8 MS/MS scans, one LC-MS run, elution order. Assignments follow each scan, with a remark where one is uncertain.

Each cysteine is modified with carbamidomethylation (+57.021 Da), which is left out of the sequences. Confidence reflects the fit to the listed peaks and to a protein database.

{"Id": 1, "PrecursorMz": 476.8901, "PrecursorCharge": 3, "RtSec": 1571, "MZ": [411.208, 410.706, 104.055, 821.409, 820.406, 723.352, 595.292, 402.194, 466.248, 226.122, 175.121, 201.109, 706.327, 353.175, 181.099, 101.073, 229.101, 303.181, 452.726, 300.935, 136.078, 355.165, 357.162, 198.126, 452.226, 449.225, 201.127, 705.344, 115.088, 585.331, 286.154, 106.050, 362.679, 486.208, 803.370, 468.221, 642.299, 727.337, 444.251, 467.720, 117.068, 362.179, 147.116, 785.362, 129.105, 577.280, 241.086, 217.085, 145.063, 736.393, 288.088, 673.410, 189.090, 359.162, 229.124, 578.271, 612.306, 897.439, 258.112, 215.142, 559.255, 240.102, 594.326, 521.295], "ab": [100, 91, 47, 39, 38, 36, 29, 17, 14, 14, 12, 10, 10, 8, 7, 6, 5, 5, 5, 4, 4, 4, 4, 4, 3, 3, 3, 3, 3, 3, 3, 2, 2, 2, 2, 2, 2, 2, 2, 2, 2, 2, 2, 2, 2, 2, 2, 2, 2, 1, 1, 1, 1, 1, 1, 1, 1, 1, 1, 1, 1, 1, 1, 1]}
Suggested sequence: not identified
Observed mass: 1427.648 Da

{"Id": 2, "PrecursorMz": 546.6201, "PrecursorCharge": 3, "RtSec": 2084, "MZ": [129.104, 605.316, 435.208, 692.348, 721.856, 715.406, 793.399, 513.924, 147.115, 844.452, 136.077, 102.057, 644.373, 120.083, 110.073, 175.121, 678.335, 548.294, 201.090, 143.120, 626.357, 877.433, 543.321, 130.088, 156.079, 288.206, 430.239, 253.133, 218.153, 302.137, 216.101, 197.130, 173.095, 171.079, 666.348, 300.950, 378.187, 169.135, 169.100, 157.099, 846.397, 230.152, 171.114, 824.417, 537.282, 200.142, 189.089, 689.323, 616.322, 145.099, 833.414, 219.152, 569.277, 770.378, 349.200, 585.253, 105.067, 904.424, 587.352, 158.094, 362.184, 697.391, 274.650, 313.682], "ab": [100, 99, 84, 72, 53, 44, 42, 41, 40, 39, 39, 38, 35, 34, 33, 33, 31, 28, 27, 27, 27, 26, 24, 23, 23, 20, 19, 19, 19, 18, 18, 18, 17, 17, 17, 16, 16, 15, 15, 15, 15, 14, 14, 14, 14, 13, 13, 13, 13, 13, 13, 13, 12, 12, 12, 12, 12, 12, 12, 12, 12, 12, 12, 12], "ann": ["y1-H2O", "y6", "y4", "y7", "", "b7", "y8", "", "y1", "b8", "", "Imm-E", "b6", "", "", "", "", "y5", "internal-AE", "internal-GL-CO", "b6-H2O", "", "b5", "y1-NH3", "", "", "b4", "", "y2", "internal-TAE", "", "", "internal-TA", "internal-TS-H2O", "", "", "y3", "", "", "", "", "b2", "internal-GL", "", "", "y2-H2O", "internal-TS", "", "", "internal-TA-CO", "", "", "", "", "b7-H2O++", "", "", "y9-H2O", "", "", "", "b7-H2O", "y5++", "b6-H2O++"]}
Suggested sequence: KTAELTAETSGLGCAK with an M+1 precursor (prob. 0.99)
Mods: only the fixed ones
Elemental formula: C67H117N19O26S
Monoisotopic mass: 1635.8138 Da
Matched intensity: 60%
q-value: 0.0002
Observed mass: 1636.838 Da (M+1 peak)

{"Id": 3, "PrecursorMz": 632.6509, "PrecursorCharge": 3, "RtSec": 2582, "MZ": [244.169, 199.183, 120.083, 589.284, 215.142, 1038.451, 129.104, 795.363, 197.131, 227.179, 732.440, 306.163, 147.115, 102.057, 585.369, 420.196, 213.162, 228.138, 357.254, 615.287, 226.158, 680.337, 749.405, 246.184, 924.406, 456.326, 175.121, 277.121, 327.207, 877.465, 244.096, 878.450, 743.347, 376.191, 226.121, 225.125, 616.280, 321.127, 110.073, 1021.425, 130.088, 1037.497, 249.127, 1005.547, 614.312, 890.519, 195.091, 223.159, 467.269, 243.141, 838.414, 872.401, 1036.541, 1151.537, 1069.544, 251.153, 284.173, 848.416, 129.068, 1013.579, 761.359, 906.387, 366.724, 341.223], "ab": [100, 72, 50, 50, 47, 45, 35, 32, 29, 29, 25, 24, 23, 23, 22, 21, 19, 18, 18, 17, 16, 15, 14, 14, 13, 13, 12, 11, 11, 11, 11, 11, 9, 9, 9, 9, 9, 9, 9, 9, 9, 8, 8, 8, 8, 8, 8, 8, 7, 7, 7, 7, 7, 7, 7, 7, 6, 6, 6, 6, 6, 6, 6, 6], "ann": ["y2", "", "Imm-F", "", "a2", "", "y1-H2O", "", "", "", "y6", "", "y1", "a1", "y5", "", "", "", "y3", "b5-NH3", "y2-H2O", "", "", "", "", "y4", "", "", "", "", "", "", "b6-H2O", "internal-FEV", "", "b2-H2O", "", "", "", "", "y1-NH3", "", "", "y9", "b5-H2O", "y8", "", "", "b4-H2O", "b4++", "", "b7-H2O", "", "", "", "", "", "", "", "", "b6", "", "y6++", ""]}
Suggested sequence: EINKM[Oxidation]EEDGTFEVLPK with an M+1 precursor (prob. 0.99)
Mods: oxidation on M5
Elemental formula: C82H131N19O30S
Monoisotopic mass: 1893.9030 Da
Matched intensity: 44%
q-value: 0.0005
Observed mass: 1894.931 Da (M+1 peak)

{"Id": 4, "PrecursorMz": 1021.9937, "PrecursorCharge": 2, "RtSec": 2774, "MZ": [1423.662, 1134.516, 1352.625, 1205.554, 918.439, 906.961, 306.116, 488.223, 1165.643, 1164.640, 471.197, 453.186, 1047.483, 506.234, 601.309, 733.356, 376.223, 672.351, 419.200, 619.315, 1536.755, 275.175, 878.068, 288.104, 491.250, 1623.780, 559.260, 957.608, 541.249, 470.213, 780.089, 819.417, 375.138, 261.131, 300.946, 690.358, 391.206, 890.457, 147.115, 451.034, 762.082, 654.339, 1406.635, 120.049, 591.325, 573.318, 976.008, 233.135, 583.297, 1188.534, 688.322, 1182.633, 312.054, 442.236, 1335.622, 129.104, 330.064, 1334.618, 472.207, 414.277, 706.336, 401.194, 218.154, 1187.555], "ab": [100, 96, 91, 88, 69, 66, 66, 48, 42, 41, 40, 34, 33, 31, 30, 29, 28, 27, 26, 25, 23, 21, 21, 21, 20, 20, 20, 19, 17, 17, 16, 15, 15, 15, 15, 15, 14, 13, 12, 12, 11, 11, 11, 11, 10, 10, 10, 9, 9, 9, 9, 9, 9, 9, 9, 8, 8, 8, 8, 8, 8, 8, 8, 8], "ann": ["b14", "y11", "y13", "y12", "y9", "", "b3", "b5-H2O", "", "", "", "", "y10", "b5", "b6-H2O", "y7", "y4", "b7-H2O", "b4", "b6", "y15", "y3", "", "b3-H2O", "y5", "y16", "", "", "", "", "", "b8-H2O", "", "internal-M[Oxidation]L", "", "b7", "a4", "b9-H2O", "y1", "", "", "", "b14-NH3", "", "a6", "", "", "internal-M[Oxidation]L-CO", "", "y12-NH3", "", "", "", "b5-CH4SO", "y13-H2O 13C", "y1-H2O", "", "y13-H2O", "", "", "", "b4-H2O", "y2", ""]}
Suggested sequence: GTM[Oxidation]LSIAFASEGQNQDTGAK with an M+1 precursor (prob. 0.99)
Mods: oxidation on M3
Elemental formula: C84H136N24O33S
Monoisotopic mass: 2040.9422 Da
Matched intensity: 68%
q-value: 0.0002
Observed mass: 2041.973 Da (M+1 peak)

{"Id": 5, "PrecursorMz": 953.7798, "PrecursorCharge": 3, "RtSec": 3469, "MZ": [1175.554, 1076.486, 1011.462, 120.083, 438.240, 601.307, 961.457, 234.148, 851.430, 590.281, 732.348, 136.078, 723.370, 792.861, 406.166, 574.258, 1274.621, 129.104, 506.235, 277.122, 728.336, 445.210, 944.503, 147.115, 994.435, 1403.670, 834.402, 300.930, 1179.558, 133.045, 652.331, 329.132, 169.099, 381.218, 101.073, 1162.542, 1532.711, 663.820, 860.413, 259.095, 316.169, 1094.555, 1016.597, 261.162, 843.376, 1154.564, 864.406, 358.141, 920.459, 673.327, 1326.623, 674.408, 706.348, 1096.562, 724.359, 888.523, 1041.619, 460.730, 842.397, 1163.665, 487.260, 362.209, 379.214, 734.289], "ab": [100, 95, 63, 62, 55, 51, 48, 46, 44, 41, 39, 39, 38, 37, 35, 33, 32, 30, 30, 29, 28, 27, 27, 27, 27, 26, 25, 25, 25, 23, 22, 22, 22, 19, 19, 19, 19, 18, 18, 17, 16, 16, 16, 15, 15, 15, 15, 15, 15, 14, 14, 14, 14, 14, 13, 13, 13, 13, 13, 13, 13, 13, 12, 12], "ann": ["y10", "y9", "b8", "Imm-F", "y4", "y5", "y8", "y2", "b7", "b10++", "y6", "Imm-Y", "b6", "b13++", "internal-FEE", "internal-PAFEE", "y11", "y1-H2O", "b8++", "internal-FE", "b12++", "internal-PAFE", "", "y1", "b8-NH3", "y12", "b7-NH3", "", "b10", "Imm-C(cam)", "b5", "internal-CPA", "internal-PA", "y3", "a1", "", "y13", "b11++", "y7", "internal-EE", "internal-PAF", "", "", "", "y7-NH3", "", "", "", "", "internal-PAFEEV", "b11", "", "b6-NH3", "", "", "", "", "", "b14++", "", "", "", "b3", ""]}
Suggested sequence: QHLCLAQCPAFEEVVDTQMYGFSK with an M+1 precursor (prob. 0.99)
Mods: only the fixed ones
Elemental formula: C125H188N32O39S3
Monoisotopic mass: 2857.2874 Da
Matched intensity: 82%
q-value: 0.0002
Observed mass: 2858.318 Da (M+1 peak)

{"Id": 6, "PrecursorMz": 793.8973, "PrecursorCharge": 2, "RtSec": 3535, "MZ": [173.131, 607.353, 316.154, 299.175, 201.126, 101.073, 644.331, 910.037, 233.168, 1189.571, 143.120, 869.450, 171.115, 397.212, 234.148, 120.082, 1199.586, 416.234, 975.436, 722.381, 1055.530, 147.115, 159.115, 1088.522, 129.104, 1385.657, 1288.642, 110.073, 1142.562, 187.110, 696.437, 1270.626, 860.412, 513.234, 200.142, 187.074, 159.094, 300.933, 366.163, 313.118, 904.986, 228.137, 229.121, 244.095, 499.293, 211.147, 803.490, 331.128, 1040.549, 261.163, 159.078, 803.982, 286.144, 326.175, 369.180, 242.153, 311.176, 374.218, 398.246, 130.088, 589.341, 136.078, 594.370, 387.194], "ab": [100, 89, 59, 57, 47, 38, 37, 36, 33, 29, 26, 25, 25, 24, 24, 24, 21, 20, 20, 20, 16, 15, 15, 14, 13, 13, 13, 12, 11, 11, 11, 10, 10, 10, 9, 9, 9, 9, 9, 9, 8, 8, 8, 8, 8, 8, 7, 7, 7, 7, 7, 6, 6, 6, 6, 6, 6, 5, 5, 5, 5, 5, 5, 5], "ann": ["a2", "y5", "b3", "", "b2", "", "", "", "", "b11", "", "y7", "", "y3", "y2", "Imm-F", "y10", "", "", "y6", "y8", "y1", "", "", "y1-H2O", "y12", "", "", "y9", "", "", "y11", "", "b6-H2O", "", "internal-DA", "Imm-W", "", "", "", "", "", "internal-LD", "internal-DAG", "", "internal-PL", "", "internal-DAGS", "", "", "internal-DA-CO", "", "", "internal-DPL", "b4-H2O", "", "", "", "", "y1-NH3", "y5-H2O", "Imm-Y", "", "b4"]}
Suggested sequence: SLDAGSWFDPLYSK with an M+1 precursor (prob. 0.99)
Mods: none
Elemental formula: C74H104N16O23
Monoisotopic mass: 1584.7460 Da
Matched intensity: 56%
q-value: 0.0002
Observed mass: 1585.780 Da (M+1 peak)

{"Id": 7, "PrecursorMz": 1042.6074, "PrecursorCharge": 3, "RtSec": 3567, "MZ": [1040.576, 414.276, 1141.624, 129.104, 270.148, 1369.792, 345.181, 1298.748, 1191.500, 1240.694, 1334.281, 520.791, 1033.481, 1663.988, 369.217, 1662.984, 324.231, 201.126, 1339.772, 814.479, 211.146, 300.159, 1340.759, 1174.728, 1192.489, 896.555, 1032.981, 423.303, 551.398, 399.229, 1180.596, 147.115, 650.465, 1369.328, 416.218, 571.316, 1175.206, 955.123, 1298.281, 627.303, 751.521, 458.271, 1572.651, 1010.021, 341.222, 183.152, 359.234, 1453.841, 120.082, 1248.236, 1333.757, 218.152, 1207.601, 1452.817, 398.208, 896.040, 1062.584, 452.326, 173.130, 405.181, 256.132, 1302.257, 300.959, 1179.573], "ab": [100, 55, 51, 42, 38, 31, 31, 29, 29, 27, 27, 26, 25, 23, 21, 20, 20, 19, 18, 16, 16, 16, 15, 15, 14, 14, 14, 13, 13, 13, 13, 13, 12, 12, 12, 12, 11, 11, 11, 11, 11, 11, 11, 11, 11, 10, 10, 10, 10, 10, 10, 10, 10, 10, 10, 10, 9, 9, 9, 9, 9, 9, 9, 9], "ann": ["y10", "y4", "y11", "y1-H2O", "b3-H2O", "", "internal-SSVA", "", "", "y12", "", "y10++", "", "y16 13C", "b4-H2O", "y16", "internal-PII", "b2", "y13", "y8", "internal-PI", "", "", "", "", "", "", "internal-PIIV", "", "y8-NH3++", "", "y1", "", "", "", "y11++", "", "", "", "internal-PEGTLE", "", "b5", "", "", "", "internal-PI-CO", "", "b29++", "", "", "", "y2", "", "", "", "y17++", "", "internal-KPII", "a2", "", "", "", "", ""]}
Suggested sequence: ISSVAATM[Oxidation]GSLLSVKPIIVVTPEGTLEPVAK with an M+2 precursor (prob. 0.90)
Mods: oxidation on M8
Elemental formula: C140H243N33O44S
Monoisotopic mass: 3122.7512 Da
Matched intensity: 57%
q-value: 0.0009
Observed mass: 3124.800 Da (M+2 peak)

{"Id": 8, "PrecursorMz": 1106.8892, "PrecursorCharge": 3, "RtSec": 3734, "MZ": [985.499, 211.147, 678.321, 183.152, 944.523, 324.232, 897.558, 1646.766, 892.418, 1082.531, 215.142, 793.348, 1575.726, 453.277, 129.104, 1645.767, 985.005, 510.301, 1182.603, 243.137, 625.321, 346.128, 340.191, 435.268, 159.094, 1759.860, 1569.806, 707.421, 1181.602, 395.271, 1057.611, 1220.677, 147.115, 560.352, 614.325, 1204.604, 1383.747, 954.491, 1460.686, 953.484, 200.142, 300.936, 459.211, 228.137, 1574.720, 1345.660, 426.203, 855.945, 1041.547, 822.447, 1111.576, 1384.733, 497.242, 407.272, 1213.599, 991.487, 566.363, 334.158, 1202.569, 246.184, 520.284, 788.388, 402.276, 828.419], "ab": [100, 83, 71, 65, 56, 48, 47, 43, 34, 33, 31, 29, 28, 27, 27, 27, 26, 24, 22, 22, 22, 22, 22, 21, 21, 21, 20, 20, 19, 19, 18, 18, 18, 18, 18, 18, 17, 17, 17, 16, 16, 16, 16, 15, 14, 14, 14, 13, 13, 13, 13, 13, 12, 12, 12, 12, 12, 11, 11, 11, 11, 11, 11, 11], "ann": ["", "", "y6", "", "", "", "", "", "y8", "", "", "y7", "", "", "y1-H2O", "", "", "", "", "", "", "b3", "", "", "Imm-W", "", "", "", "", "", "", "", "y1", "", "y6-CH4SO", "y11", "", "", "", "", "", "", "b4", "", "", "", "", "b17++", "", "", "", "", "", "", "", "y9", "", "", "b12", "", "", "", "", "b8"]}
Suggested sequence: TN[Deamidated]EIKPSGTGESPLANISEWVNVVDPETGM[Oxidation]K with an M+2 precursor (prob. 0.90)
Mods: deamidation on N2 and oxidation on M30
Elemental formula: C142H226N36O53S
Monoisotopic mass: 3315.5817 Da
Matched intensity: 21%
Observed mass: 3317.646 Da (M+2 peak)

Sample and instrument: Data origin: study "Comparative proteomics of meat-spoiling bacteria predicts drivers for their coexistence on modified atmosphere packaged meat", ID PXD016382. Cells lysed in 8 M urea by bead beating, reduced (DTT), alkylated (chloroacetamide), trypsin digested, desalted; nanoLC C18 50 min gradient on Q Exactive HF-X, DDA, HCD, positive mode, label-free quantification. The sample: material: bacterial cells; medium: meat simulation medium; time: exponential growth phase. Proteolytic enzyme: trypsin. MS/MS on Q Exactive HF-X, fragmentation by HCD.